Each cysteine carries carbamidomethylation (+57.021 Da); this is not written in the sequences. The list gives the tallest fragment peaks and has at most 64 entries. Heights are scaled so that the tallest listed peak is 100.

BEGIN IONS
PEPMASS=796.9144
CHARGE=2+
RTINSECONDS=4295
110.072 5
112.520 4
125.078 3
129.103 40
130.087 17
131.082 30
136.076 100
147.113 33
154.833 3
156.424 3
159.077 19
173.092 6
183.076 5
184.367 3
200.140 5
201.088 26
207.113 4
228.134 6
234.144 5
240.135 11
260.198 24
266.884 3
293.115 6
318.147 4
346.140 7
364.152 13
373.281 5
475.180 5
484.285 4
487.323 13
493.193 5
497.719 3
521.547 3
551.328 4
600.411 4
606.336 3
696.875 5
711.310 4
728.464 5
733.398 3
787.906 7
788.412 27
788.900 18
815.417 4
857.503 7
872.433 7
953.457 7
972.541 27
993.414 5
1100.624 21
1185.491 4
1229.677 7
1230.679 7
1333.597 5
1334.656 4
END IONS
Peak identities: y1-H2O = 129.103, y1-NH3 = 130.087, imm. Y = 136.076, y1 = 147.113, a2 = 173.092, b2-H2O = 183.076, int. IN-CO = 200.140, b2 = 201.088, int. IN = 228.134, y2 = 260.198, int. YE = 293.115, b3-H2O = 346.140, b3 = 364.152, y3 = 373.281, b4-H2O = 475.180, y4 = 487.323, b4 = 493.193, y5 = 600.411, y10-H2O^2+ = 606.336, y11^2+ = 696.875, y6 = 728.464, p-H2O^2+ = 787.906, p-NH3^2+ = 788.412, y7 = 857.503, y8 = 972.541, b8 = 993.414, y9 = 1100.624, y10 = 1229.677, y10 isotope = 1230.679
Sequence: EAYEKDEQINLLK
Estimated probability: 99%
Modified residues: none
Elemental formula: C70H113N17O25
Calculated monoisotopic mass: 1591.8094 Da
Mass error: +3.1 ppm
Backbone bonds with an ion: 11 of 12
Protein: Golgin subfamily A member 4 (GOLGA4, Q13439)
Species: Homo sapiens
Residues whose order the peaks leave open: E1-A2

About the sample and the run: The analysed material came from Homo sapiens. Conditions of this sample: material: cell line. Proteolysis was carried out with trypsin. Peptides were fragmented with HCD.